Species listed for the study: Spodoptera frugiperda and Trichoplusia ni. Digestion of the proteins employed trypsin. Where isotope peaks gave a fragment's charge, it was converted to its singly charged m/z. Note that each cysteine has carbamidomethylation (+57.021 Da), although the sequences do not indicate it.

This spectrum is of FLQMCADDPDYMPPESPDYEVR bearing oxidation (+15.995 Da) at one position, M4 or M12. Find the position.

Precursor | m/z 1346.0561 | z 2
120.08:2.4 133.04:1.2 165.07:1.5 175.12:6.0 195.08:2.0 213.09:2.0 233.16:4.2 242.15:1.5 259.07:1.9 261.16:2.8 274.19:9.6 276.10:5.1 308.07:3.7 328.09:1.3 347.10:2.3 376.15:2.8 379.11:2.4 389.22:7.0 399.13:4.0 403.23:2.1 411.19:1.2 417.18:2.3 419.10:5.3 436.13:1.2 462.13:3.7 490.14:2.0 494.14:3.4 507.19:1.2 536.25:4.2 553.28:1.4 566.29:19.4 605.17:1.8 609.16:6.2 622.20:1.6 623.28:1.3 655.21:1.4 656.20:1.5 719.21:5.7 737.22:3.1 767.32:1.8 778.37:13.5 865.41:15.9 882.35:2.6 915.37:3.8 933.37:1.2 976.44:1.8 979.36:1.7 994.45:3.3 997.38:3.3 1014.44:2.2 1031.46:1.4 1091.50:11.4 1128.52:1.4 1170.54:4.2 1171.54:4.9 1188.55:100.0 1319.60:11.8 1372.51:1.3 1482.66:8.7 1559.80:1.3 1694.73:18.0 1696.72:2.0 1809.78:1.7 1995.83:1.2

The residue carrying it is M4: FLQM[Oxidation]CADDPDYMPPESPDYEVR. A modification at M4 accounts for y11+ at 1319.60, y12+ at 1482.66 and y14+ at 1694.73, whereas one at M12 does not.

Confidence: near certain
Peak identities: y1+ at 175.12, y2+ at 274.19, y3+ at 403.23, y4+ at 566.29, y6+ at 778.37, y7+ at 865.41, y8+ at 994.45, y9+ at 1091.50, y10+ at 1188.55, y11+ at 1319.60, y12+ at 1482.66, y14+ at 1694.73, y15+ at 1809.78, y17+ at 1995.83, b2+ at 261.16, b3+ at 389.22, b4+ at 536.25, b6+ at 767.32, b7+ at 882.35, b8+ at 997.38, b11+ at 1372.51, y8-H2O+ at 976.44, y10-H2O+ at 1170.54, y10-NH3+ at 1171.54, b8-CH4SO+ at 933.37, b8-H2O+ at 979.36, a2+ at 233.16, int. DP at 213.09, int. LQ at 242.15, int. QM[Oxidation] at 276.10, int. M[Oxidation]C at 308.07, int. CAD at 347.10, int. PDY at 376.15, int. M[Oxidation]CA at 379.11, int. PPES at 411.19, int. QM[Oxidation]C at 436.13, int. CADD at 462.13, int. M[Oxidation]CAD at 494.14, immonium F at 120.08, immonium C(cam) at 133.04